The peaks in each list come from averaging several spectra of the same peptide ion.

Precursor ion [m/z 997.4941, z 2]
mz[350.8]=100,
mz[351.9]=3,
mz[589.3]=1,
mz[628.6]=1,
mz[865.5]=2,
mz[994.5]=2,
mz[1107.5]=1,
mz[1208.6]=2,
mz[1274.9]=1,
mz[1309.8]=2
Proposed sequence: TSTEL[Label:13C(6)]FTTIEGNYADAVR (prob. 0.90)
PTMs: a heavy SILAC label on L5
Molecular formula: C80[13C]6H134N22O32
Source protein: Enterobactin synthase component F (entF, P11454)
Taxon: Escherichia coli
Peak labels: 865.5 y8; 994.5 y9; 1208.6 y11

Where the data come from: The sample derives from Escherichia coli. For these spectra the fragmentation method was HCD. Fragment tolerance: 0.5 m/z.